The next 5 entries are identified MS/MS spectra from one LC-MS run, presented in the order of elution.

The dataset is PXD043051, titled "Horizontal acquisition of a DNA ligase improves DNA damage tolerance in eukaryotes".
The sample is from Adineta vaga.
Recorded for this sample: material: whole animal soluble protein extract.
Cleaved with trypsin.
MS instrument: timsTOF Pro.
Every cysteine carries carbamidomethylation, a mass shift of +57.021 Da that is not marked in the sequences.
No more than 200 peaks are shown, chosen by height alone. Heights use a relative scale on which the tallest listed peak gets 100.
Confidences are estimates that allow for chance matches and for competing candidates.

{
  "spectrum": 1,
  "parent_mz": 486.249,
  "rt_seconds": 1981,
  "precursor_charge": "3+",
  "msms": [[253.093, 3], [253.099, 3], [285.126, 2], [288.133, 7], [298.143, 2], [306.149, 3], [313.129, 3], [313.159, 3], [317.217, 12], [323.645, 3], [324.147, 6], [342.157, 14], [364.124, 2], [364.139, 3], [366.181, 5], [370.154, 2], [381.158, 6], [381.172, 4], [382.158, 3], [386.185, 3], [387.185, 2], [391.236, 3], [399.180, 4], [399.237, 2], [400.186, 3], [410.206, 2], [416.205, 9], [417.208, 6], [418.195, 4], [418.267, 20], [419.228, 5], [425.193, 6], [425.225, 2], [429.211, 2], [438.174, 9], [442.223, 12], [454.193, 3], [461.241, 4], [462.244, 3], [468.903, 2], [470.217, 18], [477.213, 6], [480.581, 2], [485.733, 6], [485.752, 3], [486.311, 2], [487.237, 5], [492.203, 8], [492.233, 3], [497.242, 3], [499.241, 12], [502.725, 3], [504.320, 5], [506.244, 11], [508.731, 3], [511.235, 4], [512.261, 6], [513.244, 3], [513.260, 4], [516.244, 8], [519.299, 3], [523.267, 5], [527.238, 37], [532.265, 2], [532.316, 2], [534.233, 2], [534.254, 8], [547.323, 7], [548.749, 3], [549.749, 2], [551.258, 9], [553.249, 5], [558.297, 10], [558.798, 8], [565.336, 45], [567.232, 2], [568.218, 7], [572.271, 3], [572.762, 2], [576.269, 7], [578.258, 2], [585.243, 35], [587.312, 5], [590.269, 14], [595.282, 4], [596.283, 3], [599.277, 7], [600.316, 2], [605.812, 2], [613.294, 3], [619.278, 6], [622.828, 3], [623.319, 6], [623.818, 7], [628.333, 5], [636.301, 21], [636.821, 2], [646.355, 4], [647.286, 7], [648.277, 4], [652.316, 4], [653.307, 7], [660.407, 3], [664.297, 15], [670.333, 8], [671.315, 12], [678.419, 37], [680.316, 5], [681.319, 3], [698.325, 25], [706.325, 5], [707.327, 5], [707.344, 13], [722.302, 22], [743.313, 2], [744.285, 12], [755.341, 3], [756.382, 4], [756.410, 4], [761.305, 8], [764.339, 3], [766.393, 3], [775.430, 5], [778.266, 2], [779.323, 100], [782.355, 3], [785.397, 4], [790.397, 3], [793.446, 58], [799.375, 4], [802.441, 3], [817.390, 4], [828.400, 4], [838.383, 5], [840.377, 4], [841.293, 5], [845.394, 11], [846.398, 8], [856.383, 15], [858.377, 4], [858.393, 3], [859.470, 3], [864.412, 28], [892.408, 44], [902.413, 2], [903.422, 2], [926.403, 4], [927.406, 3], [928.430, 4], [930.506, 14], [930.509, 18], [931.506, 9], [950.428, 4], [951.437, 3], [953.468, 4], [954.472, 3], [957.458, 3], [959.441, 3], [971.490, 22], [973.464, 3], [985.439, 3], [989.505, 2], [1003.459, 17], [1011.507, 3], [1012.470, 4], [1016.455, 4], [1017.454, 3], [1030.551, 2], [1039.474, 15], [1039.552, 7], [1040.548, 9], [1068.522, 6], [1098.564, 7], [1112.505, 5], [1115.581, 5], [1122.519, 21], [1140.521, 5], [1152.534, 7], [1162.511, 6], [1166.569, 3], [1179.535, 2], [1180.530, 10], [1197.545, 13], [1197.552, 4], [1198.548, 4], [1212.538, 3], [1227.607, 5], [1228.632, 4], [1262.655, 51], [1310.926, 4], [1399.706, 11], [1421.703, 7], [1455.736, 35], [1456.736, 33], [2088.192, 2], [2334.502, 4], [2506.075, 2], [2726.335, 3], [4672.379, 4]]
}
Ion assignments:
y7	793.446
y8	930.506
y10	1115.581
y10²⁺	558.297
y11	1262.655
y12	1399.706
b3	342.157
b4	399.180
b5	527.238
b6	664.297
y7-H2O	775.430
y9-H2O	1040.548
y10-NH3	1098.564
y11-H2O²⁺	622.828
y11-NH3²⁺	623.319
b3-H2O	324.147
b4-H2O	381.172
b6-H2O²⁺	323.645
a5	499.241
a6	636.301
precursor	1456.736
int IFTG	419.228
int HFGQ	470.217
y10²⁺ iso1	558.798
y11-NH3²⁺ iso1	623.818
y8 iso1	931.506
Rank 1: GHFGQHEIFTGVK
Conf.: 95%
Next best: none in contention
Calculated monoisotopic mass: 1455.7259 Da
Bonds covered: 6 of 12
Order not fixed by the main ion series: E7-K13

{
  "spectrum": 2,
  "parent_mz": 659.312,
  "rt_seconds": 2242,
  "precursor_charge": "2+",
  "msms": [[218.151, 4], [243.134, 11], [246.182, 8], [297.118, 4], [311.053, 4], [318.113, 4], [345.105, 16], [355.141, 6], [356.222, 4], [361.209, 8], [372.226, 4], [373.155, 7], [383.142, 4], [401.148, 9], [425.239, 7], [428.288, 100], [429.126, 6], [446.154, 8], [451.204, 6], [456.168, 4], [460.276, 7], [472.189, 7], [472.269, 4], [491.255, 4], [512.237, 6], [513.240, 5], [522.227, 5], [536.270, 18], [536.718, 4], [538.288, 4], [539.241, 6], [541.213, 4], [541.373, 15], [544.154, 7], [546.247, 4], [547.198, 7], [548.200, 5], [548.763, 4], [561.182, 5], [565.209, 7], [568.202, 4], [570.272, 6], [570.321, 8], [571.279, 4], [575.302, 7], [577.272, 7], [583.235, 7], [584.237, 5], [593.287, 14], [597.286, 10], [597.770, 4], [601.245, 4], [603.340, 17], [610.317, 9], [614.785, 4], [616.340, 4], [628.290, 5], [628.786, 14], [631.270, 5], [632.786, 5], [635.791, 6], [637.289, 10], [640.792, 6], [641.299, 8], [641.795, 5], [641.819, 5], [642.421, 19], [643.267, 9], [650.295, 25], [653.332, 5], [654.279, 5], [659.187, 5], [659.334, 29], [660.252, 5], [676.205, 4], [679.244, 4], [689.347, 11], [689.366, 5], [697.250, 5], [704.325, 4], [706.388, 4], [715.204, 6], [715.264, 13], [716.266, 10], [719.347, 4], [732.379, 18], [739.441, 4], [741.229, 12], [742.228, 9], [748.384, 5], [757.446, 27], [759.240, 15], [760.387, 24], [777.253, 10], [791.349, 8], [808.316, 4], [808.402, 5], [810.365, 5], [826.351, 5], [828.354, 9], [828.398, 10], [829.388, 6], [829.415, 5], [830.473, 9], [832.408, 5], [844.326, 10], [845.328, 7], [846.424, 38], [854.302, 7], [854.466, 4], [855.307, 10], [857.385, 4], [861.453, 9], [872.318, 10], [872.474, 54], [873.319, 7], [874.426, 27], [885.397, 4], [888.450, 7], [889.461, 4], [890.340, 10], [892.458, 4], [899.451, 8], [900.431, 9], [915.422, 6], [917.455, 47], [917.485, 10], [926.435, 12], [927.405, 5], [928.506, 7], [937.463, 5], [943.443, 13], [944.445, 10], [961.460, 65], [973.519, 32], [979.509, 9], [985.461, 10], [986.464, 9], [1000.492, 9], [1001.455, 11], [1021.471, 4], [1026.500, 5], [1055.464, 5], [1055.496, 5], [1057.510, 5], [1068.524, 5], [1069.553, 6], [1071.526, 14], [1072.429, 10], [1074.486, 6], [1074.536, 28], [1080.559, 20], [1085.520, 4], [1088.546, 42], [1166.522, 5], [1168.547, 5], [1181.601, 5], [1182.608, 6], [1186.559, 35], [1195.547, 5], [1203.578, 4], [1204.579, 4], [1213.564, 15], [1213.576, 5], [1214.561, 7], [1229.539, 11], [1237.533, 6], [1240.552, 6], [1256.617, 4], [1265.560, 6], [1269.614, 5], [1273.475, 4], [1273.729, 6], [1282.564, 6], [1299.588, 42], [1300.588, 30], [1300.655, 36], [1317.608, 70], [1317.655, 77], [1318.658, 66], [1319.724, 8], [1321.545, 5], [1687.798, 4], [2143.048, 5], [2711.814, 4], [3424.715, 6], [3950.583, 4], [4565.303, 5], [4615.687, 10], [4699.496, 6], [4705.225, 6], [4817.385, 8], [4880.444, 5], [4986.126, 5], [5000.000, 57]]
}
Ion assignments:
y2	218.151
y4	428.288
y5	541.373
y6	642.421
y7	757.446
y8	872.474
y9	973.519
y10	1088.546
y11	1203.578
b3	345.105
b4	446.154
b5	561.182
b6	676.205
b7	777.253
b8	890.340
y7-H2O	739.441
y8-H2O	854.466
y10-NH3	1071.526
y10-NH3²⁺	536.270
y11-NH3	1186.559
y11-H2O²⁺	593.287
b4-NH3	429.126
b5-NH3	544.154
b7-H2O	759.240
y11 iso1	1204.579
Rank 1: NDDTDDTIPLAK
Conf.: 99%
Next best: none in contention
Calculated monoisotopic mass: 1316.6096 Da
Bonds covered: 9 of 11
Order not fixed by the main ion series: P9-L10, A11-K12
Apparently also in the isolation window: HTTAEIFDAVSK (2+), giving b8 915.422, y9 979.509, b9 986.464, y10 1080.559, y11 1181.601

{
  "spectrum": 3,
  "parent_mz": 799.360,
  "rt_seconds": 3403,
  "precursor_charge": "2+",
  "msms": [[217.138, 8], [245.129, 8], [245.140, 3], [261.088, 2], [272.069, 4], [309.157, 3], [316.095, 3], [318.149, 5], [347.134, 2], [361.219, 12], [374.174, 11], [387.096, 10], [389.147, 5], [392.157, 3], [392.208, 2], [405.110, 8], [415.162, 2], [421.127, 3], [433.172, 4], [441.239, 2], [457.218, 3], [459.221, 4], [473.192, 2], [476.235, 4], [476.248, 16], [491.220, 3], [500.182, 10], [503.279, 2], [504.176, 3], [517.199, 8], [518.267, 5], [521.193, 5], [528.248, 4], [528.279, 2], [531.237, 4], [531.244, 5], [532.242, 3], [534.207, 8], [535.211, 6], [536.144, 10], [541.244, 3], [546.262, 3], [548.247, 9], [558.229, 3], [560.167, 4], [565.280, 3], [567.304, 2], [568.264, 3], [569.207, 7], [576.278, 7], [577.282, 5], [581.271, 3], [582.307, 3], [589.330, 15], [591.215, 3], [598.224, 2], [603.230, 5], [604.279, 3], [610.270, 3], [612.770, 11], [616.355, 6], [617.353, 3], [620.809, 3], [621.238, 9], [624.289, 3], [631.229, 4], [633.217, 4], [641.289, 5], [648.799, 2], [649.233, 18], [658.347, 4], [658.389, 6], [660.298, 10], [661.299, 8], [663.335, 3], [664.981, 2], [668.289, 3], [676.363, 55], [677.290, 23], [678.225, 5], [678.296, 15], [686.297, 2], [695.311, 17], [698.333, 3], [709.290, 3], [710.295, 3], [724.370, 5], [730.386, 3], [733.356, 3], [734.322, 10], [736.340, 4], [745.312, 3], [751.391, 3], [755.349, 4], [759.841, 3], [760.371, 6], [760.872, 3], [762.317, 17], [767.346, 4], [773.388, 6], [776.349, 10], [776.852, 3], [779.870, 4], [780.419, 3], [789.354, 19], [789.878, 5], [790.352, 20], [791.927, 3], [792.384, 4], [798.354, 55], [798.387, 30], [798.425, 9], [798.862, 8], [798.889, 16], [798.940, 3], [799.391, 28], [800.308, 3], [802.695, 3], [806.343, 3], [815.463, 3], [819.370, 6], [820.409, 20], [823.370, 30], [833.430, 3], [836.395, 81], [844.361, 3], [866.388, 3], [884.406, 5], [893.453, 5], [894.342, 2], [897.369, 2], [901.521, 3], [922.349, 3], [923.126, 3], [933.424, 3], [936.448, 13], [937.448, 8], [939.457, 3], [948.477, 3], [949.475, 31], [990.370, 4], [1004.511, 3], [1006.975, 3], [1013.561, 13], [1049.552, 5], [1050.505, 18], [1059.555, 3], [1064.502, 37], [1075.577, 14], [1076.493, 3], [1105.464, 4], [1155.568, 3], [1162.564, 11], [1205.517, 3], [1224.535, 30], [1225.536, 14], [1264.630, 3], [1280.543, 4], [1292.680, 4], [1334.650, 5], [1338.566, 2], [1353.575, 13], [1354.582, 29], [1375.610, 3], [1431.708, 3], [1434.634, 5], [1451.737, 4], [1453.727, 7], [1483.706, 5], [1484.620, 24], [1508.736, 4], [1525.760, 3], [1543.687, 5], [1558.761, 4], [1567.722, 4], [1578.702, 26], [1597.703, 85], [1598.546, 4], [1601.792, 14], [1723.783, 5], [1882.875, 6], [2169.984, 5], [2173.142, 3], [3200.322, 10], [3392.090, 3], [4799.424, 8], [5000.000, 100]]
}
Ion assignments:
y3	361.219
y4	476.248
y5	589.330
y6	676.363
y7	836.395
y8	949.475
y9	1064.502
y10	1224.535
y10²⁺	612.770
y11	1353.575
y11²⁺	677.290
y12	1484.620
b2	245.129
b3	374.174
b4	534.207
b5	649.233
b6	762.317
b7	922.349
y4-NH3	459.221
y6-H2O	658.347
y7-NH3	819.370
y11-H2O²⁺	668.289
b5-H2O	631.229
a2	217.138
a5	621.238
a6	734.322
precursor-H2O²⁺	790.352
precursor	1597.703
int ECD-H2O	387.096
int CDL	389.147
int ECD	405.110
int MECD	536.144
b4 iso1	535.211
y10 iso1	1225.536
Rank 1: LMECDLCSLDSVR
Conf.: 99%
Next best: none in contention
Calculated monoisotopic mass: 1596.6946 Da
Bonds covered: 10 of 12
Order not fixed by the main ion series: S11-R13

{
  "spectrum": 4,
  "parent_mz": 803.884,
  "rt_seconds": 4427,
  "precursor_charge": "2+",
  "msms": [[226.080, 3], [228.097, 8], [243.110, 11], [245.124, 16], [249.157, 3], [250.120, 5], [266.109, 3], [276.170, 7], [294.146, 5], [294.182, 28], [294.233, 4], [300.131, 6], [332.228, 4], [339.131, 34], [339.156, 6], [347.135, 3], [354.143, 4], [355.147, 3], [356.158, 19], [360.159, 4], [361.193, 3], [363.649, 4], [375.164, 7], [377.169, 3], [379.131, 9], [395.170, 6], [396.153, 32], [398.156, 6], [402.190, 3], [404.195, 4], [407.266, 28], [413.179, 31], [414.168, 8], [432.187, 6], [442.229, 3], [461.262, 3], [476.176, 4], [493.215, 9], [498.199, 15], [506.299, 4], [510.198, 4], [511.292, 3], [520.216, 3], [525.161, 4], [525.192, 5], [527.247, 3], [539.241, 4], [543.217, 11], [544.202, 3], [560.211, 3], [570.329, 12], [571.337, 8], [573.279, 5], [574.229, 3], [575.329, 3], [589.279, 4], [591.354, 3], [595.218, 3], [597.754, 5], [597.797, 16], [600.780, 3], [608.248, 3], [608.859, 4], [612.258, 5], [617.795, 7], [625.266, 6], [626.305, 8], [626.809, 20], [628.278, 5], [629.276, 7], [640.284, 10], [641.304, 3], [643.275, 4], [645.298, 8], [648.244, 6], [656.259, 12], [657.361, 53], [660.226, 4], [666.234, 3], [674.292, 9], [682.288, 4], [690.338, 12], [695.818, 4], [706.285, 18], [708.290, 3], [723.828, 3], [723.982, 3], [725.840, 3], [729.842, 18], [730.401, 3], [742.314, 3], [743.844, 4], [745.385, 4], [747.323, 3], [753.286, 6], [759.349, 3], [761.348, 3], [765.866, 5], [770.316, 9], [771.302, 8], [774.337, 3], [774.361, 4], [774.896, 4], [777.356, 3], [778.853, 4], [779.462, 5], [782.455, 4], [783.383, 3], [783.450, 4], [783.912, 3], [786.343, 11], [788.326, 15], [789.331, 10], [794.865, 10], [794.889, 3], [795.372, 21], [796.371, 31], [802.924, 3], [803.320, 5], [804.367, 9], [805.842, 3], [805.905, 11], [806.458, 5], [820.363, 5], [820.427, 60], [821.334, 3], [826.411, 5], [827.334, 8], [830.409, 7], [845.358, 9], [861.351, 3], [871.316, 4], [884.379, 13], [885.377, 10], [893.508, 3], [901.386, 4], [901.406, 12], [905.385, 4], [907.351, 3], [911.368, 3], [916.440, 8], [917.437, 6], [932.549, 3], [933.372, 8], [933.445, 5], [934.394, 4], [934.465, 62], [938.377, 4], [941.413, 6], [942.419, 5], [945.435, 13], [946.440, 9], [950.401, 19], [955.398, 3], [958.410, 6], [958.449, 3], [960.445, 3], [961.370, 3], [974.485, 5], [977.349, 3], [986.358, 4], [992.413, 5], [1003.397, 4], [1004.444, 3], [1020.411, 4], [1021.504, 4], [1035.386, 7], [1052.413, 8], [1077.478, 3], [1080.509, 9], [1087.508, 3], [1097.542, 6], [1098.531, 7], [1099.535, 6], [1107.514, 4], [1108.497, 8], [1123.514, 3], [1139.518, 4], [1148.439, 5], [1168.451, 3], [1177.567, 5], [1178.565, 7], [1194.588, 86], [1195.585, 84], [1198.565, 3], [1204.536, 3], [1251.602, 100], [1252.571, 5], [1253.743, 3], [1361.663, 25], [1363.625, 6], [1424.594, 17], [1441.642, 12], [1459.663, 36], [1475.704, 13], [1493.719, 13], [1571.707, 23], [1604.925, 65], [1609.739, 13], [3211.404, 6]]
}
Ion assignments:
y2	294.182
y3	407.266
y4	570.329
y5	657.361
y6	820.427
y7	934.465
y8	1097.542
y9	1194.588
y9²⁺	597.797
y10	1251.602
y10²⁺	626.305
y11²⁺	690.338
y12	1493.719
b2	228.097
b3	356.158
b4	413.179
b8	950.401
y2-H2O	276.170
y8-NH3	1080.509
y9-NH3	1177.567
y9-NH3²⁺	589.279
y10-NH3²⁺	617.795
y11-H2O	1361.663
y12-H2O	1475.704
b3-NH3	339.131
b4-H2O	395.170
b4-NH3	396.153
b6-NH3	656.259
b7-NH3	770.316
b8-NH3	933.372
b9-NH3	1020.411
precursor-H2O²⁺	794.865
precursor-NH3²⁺	795.372
int NQ	243.110
int NQG	300.131
int PYN	375.164
int YSY	414.168
int GPYN	432.187
int YSYI	527.247
int PYNYS	625.266
int PYNYSY	788.326
y4 iso1	571.337
int PYNYSY iso1	789.331
y9-NH3 iso1	1178.565
y9 iso1	1195.585
Rank 1: (+42.01)-ANQGPYNYSYIFK
Conf.: 99%
Next best: none in contention
Calculated monoisotopic mass: 1605.7464 Da
Bonds covered: 11 of 12
Order not fixed by the main ion series: F12-K13

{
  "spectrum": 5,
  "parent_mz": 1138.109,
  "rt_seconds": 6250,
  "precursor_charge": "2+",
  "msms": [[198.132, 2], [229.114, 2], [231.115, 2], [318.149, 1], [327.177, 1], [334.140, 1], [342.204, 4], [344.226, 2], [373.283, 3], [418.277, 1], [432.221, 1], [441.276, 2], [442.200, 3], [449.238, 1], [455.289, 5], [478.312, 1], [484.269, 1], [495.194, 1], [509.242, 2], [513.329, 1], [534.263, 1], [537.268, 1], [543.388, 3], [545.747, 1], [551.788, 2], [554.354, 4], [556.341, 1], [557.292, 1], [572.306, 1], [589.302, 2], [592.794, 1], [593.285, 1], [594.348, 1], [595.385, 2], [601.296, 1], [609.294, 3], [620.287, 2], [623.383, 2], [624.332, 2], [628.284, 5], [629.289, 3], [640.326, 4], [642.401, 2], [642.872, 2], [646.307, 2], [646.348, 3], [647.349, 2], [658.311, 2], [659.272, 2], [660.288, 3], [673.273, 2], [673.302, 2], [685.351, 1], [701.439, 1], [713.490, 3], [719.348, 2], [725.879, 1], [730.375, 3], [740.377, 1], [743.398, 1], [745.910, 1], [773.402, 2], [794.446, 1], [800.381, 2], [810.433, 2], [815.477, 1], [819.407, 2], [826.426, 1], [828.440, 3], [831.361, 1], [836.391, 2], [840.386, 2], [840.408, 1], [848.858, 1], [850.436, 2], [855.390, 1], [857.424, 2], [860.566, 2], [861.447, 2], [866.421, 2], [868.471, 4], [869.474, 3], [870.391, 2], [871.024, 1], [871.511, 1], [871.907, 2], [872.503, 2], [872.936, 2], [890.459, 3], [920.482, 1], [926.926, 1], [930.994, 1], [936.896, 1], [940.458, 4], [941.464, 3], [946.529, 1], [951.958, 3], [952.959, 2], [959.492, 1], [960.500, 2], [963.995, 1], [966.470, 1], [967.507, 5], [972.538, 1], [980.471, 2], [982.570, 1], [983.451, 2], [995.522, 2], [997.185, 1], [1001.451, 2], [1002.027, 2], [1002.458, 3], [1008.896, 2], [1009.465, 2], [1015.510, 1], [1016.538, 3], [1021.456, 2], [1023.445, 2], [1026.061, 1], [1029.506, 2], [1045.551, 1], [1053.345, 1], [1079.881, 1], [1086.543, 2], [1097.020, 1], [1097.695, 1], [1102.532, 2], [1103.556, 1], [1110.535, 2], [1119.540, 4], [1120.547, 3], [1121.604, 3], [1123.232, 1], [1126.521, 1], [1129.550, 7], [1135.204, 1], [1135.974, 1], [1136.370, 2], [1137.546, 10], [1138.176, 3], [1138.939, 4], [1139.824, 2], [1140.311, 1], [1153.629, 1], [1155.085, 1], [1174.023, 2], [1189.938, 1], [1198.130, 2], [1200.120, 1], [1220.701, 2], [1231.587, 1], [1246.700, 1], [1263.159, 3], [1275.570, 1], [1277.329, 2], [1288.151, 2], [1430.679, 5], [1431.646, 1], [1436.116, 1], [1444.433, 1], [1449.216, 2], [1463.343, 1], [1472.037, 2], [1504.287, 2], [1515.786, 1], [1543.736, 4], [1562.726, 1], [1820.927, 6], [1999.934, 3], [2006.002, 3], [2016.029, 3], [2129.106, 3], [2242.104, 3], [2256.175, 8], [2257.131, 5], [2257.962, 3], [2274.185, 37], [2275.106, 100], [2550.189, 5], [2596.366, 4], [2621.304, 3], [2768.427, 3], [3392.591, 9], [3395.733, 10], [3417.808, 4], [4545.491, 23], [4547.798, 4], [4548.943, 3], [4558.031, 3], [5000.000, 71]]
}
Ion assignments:
y3	373.283
y5	543.388
y7	713.490
y8	860.566
y12	1246.700
y16²⁺	861.447
y17	1820.927
y18²⁺	967.507
b2	229.114
b3	342.204
b4	455.289
b5	554.354
b9	1029.506
b10	1086.543
b14	1562.726
b19	2016.029
b20	2129.106
b6-H2O	623.383
Rank 1: DLIIVSNNCGVDDFGLGLLLK
Conf.: 90%
Next best: none in contention
Calculated monoisotopic mass: 2274.1930 Da
Bonds covered: 12 of 20
Order not fixed by the main ion series: D1-L2, S6-C9, V11-D13, G15-L16, G17-L18